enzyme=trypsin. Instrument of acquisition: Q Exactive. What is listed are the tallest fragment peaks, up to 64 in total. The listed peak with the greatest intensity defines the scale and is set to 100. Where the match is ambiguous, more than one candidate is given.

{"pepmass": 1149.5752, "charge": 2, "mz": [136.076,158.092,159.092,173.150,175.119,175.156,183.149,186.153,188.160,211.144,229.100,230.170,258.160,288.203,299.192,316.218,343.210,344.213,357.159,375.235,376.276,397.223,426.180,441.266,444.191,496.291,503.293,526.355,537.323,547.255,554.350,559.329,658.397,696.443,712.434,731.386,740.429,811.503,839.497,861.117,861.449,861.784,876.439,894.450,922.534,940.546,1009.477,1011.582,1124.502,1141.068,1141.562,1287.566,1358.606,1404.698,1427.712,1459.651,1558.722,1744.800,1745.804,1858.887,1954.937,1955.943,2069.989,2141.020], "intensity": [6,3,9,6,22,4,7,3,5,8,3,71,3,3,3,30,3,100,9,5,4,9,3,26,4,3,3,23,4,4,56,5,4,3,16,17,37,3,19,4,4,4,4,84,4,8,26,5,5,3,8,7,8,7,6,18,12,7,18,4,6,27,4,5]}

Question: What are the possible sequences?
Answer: (+229.16)-NPLWVTAYDDYPMQSIR (confidence 0.99)

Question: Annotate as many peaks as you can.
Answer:
- 344.213: b1
- 894.450: y7
- 230.170: tag ion
- 554.350: b3
- 740.429: b4
- 316.218: a1
- 441.266: b2
- 1009.477: y8
- 526.355: a3
- 175.119: y1
- 839.497: b5
- 1459.651: y12
- 731.386: y6
- 712.434: a4
- 1558.722: y13
- 159.092: Imm-W
- 397.223: internal-PLW
- 357.159: internal-PMQ
- 940.546: b6
- 1358.606: y11
- 1141.562: parent-NH3²⁺ isotope
- 211.144: internal-PL
- 183.149: internal-PL-CO
- 1287.566: y10
- 1744.800: y14
- 1404.698: b10
- 1954.937: y16
- 136.076: Imm-Y
- 1124.502: y9
- 1011.582: b7
- 375.235: y3
- 876.439: y7-H2O
- 444.191: internal-PMQS
- 922.534: b6-H2O
- 537.323: b3-NH3
- 288.203: y2
- 1141.068: parent-NH3²⁺
- 496.291: internal-PLWV
- 158.092: y1-NH3
- 503.293: y4
- 229.100: internal-PM
- 811.503: a5

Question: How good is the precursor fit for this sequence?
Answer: We calculate m/z 1149.5749, so the error is +0.2 ppm.

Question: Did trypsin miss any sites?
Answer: Zero missed sites.

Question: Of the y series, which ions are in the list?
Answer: y1, y2, y3, y4, y6, y7, y8, y9, y10, y11, y12, y13, y14 and y16.

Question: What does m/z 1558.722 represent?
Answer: It is y13 at m/z 1558.722: the last 13 residues (VTAYDDYPMQSIR), charge 1+.